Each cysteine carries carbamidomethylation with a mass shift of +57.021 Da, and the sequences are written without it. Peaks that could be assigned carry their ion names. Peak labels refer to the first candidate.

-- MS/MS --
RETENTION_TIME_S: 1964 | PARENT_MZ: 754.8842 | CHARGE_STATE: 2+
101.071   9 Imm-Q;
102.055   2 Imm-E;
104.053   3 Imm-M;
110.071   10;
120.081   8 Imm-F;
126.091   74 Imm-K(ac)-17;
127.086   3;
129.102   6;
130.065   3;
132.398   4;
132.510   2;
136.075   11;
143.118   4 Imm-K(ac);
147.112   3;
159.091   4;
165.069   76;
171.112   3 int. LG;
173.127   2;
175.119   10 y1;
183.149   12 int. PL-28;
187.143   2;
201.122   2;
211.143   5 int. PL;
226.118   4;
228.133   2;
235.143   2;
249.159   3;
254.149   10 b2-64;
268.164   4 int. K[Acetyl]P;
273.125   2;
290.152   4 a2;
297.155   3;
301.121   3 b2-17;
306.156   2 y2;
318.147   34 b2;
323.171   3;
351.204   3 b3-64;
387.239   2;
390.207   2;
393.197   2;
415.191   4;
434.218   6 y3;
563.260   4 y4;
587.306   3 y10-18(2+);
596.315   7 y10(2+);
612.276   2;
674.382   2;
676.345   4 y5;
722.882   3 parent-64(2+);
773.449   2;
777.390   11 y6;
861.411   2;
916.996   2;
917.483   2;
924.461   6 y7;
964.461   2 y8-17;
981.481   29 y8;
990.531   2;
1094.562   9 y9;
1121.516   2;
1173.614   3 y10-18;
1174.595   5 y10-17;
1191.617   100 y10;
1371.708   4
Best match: M[Oxidation]K[Acetyl]PLGFTLEQMR
Chance of being right: 0.99
Mods: oxidation on M1 and acetylation on K2
Monoisotopic mass: 1507.7527 Da
Precursor mass error: +0.8 ppm
Backbone bonds with an ion: 10 of 11
Protein match: MerR-family transcriptional regulator (SCO3275, Q9X8E8)
Position in protein: 64-75
Protein's organism: Streptomyces coelicolor
Measured neutral mass: 1507.754 Da

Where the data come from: The sample is from Streptomyces coelicolor. Sample details: strain: M145; material: mycelium cells; medium: TSB with 50 mM glucose; time: log phase, 2 days. Cleavage enzyme: trypsin. Fragmentation by HCD; spectra measured on Q Exactive HF-X.